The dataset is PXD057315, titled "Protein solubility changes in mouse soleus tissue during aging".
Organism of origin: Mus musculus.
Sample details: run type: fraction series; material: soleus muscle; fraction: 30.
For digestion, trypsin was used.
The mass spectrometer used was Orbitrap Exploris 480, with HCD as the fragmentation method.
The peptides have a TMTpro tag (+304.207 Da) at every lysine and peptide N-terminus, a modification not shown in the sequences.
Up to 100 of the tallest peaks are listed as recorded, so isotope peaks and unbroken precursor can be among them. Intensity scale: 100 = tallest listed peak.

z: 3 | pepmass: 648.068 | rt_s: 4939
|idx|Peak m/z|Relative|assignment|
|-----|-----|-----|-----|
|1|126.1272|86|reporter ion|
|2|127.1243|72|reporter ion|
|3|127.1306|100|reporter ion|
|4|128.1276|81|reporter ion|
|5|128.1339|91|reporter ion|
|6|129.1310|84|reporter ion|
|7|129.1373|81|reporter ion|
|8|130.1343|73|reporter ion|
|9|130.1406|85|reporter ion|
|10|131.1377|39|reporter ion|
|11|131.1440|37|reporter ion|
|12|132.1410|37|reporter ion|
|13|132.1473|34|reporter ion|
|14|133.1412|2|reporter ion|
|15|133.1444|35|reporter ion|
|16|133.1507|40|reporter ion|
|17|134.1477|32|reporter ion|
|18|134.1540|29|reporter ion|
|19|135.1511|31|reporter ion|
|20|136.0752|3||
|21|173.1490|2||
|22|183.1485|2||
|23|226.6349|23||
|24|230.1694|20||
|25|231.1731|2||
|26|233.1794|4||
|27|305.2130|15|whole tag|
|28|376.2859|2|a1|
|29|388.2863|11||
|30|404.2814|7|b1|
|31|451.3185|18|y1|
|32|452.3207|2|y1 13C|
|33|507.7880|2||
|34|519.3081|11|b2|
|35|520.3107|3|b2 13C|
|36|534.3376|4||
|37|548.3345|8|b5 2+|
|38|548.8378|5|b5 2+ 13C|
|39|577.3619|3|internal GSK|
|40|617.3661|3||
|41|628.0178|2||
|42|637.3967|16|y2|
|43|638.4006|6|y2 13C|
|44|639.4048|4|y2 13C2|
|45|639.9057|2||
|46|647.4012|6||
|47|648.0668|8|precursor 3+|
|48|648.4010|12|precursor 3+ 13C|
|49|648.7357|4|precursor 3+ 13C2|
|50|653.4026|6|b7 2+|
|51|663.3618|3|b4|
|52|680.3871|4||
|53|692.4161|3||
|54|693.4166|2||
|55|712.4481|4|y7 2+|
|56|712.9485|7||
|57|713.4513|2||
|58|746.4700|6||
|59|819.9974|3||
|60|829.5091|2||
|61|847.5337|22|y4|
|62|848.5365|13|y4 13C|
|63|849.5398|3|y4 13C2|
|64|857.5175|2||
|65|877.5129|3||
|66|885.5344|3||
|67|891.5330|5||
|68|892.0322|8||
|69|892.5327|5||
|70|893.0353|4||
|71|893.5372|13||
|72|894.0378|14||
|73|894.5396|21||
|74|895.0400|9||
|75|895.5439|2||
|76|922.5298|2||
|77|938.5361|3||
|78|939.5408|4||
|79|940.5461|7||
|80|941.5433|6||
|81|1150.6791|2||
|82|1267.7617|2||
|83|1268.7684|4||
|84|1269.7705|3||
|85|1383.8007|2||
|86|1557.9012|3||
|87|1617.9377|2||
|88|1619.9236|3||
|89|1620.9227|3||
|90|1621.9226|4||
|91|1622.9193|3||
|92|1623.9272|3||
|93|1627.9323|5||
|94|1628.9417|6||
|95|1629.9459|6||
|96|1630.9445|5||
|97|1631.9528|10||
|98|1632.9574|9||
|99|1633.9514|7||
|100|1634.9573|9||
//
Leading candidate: VDGSKPIWK
Est. probability: 0.99
Molecular formula: C72[13C]21H151N15[15N]6O22; Matched intensity: 80%; Backbone bonds with an ion: 6 of 8; Species: Mus musculus; Residues the ladder does not order: G3-S4, P6-I7